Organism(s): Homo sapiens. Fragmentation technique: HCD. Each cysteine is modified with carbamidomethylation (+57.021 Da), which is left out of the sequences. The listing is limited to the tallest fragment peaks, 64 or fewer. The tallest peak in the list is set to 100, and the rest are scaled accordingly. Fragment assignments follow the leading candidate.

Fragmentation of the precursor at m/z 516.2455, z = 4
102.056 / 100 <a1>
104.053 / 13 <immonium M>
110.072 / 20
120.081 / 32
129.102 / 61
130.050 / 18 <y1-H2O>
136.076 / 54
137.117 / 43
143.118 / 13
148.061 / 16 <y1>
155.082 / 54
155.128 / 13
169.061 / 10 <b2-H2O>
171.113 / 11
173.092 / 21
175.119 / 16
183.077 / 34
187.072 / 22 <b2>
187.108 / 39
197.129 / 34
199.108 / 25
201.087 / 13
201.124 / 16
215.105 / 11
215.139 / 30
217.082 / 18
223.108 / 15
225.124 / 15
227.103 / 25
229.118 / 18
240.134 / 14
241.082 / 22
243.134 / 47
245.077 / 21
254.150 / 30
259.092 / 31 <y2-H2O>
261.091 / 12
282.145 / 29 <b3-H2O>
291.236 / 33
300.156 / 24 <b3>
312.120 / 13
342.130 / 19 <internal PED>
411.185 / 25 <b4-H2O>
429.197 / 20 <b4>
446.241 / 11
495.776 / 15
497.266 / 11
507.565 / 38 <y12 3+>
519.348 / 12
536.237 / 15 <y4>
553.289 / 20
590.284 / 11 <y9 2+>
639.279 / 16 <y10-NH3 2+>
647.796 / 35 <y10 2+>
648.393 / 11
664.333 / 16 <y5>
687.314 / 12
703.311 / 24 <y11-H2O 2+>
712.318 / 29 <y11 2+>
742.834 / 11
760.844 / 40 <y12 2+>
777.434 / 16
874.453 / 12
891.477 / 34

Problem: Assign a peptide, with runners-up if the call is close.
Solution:
  EGLELPEDEEEKKKMEE (prob. 0.99)

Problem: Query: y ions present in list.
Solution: y1, y4, y5, y9, y10, y11 and y12.